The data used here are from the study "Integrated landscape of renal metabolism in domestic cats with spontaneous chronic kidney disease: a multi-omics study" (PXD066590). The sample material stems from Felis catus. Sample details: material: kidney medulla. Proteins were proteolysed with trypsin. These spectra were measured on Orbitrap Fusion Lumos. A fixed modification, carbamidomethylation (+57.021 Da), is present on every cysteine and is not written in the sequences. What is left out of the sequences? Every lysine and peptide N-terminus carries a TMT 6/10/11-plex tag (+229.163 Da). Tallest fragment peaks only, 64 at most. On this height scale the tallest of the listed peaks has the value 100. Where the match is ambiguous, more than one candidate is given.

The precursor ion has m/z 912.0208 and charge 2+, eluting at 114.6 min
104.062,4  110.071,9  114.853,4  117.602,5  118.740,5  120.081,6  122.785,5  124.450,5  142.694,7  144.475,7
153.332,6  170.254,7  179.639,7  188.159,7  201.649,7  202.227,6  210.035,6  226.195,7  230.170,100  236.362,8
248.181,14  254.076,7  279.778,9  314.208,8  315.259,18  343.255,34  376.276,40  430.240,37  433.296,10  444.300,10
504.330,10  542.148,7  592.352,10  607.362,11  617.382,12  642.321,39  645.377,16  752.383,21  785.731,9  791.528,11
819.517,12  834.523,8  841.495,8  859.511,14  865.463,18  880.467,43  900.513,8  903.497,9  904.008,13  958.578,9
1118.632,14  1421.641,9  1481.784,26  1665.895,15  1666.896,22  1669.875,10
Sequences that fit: {"ITNSLTVLCSEK": "secure, 99%"}
Chemical formula: C73[13C]8H141N17[15N]2O25S; Theoretical neutral mass: 1822.0276 Da; Explained intensity: 40%; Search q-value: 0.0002; Protein: Eukaryotic translation initiation factor 3 subunit J (EIF3J, A0ABI8A955); Location: 197-208; Taxon: Felis catus; Precursor neutral mass: 1822.027 Da; Order not shown by the fragments: N3-S4, L5-T6, S10-E11
Assignments: 376.276 (y1+); 592.352 (y3+); 752.383 (y4+); 865.463 (y5+); 343.255 (b1+); 444.300 (b2+); 645.377 (b4+); 859.511 (b6+); 958.578 (b7+); 841.495 (b6-H2O+); 315.259 (a1+); 617.382 (a4+); 314.208 (LTV internal); 230.170 (tag ion)
Probable second peptide in the scan: LYTLVM(+15.99)TDPDAPSR/2 at m/z 912.48, with 430.240 (y4+); 607.362 (b3+); 642.321 (y6+); 819.517 (b5+)